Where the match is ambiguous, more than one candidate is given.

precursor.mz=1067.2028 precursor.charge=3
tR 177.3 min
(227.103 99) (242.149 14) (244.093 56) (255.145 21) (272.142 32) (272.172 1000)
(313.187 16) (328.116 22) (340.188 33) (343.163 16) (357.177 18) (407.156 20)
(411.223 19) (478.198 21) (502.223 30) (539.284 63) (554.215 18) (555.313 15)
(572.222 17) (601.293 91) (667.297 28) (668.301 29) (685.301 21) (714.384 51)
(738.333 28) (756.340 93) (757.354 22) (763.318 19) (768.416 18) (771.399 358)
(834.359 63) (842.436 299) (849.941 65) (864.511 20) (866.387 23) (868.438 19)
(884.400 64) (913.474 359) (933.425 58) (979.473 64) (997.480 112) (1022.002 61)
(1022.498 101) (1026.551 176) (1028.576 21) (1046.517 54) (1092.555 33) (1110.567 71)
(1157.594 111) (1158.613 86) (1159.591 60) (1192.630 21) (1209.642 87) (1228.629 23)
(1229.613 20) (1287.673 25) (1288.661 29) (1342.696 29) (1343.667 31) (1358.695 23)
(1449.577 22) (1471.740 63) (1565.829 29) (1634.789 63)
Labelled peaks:
m/z 227.10: EP internal
m/z 242.15: QL internal
m/z 244.09: DQ internal
m/z 255.15: y2-NH3
m/z 272.17: y2
m/z 313.19: LAQ internal
m/z 328.12: b3-H2O
m/z 340.19: PEL internal
m/z 343.16: VDQ internal
m/z 357.18: DQI internal
m/z 407.16: YEN internal
m/z 411.22: PELA internal
m/z 502.22: y4
m/z 539.28: PELAQ internal
m/z 554.22: b5-H2O
m/z 572.22: b5
m/z 601.29: y5
m/z 667.30: b6-H2O
m/z 685.30: b6
m/z 714.38: y6
m/z 738.33: b7-H2O
m/z 756.34: b7
m/z 771.40: y7
m/z 842.44: y8
m/z 866.39: b8-H2O
m/z 884.40: b8
m/z 913.47: y9
m/z 979.47: b9-H2O
m/z 997.48: b9
m/z 1026.55: y10
m/z 1092.56: b10-H2O
m/z 1110.57: b10
m/z 1157.59: y11
m/z 1158.61: y21(2+)
m/z 1192.63: b11-NH3
m/z 1209.64: b11
m/z 1228.63: y12
m/z 1342.70: y13
m/z 1471.74: y14
m/z 1565.83: b14
m/z 1634.79: y15
Possible peptides:
1. ESEPELAQLLVDQIYENAMIAAGLVDDPR: near certain, 99%
Error: +3.5 ppm
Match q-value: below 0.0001
Source protein: Heat shock protein 75 kDa, mitochondrial (Trap1, Q9CQN1)
Residues: 661-689
Measured neutral mass: 3198.587 Da
Order not shown by the fragments: E1-E5, D12-I14, P28-R29

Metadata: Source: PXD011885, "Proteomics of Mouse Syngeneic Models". The sample derives from Mus musculus. Recorded for this sample: strain: CT26; tumor type: colorectal cancer; extract: membrane-enriched fraction. The protease here was trypsin. Note that the data were acquired on Q Exactive with HCD fragmentation.